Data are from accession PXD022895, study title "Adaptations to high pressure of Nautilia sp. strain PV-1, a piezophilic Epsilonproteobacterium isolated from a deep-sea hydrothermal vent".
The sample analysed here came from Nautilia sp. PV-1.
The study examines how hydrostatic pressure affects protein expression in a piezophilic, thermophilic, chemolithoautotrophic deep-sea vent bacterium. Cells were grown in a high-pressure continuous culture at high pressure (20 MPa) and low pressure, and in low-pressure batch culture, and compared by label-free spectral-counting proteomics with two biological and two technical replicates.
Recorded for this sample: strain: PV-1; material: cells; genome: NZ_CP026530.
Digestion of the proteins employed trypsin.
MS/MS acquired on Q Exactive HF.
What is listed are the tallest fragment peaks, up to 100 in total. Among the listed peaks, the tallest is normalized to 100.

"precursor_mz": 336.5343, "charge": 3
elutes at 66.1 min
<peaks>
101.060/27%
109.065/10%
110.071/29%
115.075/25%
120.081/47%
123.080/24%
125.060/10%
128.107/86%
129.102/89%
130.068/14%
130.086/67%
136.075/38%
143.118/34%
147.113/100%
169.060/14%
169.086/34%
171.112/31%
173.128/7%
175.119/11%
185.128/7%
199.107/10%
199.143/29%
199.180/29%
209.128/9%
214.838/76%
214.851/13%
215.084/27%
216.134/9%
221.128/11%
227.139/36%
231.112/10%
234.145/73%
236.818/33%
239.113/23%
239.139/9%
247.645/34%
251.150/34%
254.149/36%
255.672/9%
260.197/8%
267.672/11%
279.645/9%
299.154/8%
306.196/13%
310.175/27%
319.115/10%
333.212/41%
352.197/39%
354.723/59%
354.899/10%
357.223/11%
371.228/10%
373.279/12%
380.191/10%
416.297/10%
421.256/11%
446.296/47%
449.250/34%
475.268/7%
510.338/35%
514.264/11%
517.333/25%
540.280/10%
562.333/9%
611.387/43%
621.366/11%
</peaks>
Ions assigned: 110.071 imm H, 129.102 y1-H2O, 130.086 y1-NH3, 147.113 y1, 169.060 b2-H2O, 236.818 y6^3+, 255.672 y4^2+, 260.197 y2, 306.196 y5^2+, 352.197 internal-THL, 354.723 y6^2+, 373.279 y3, 449.250 internal-IPTH, 510.338 y4, 562.333 internal-PTHLI, 611.387 y5
Plausible peptides:
1) EGIPTHLIK - 99%
Intensity explained: 34%
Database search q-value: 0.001
Source protein: Phosphoribosylaminoimidazole-succinocarboxamide synthase (purC, B9L8V5)
Protein positions: 61-69
Order not fixed by the main ion series: E1-I3